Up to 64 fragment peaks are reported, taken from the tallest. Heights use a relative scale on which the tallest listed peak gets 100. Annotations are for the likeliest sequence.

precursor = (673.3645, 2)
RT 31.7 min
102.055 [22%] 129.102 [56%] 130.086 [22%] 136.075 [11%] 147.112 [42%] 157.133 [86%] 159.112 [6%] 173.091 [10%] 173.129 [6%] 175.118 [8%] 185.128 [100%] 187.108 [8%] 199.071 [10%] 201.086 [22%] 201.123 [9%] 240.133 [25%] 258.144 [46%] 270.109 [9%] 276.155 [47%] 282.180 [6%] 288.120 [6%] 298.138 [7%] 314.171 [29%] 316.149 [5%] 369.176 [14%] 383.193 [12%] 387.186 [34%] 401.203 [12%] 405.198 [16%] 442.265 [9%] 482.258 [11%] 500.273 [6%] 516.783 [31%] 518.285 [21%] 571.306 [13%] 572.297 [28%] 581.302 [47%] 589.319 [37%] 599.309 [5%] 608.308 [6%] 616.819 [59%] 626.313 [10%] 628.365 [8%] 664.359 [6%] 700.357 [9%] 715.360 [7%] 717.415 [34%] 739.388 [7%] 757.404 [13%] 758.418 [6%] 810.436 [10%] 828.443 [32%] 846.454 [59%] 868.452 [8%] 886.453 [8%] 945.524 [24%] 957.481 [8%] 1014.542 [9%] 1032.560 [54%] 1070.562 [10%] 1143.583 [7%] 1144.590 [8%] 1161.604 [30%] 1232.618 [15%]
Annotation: 147.112 y(1) | 276.155 y(2) | 405.198 y(3) | 518.285 y(4) | 589.319 y(5) | 717.415 y(6) | 846.454 y(7) | 945.524 y(8) | 1032.560 y(9) | 516.783 y(9)++ | 1161.604 y(10) | 581.302 y(10)++ | 616.819 y(11)++ | 185.128 b(2) | 314.171 b(3) | 401.203 b(4) | 500.273 b(5) | 757.404 b(7) | 828.443 b(8) | 1070.562 b(10) | 129.102 y(1)-H2O | 130.086 y(1)-NH3 | 258.144 y(2)-H2O | 387.186 y(3)-H2O | 571.306 y(5)-H2O | 572.297 y(5)-NH3 | 1014.542 y(9)-H2O | 1143.583 y(10)-H2O | 608.308 y(11)-NH3++ | 383.193 b(4)-H2O | 482.258 b(5)-H2O | 739.388 b(7)-H2O | 810.436 b(8)-H2O | 157.133 a(2) | 664.359 parent-H2O++ | 159.112 internal SV-CO | 173.091 internal AE-CO | 187.108 internal SV | 201.086 internal AE | 270.109 internal AES-H2O | 288.120 internal AES | 298.138 internal ESV-H2O | 316.149 internal ESV | 442.265 internal EKAI | 102.055 E immonium | 1144.590 y(10)-H2O 13C
Peptide call: LAESVEKAIEEK (99%)
Molecular formula: C58H100N14O22
Calculated mass: 1344.7137 Da
Precursor error: +0.6 ppm
Share of listed intensity explained: 87%
Bond coverage: 11 of 11
Protein's organism: Homo sapiens
Neutral mass: 1344.714 Da
Residues the ladder does not order: none

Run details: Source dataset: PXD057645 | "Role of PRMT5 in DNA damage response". The biological source of the sample is Homo sapiens. The study examines PRMT5, a symmetric arginine dimethyltransferase, and its interacting nuclear and mitochondrial proteins in human cells, and evaluates arginine methylation of these partners. Proteins were proteolysed with trypsin. Measured on Orbitrap Exploris 240 (HCD).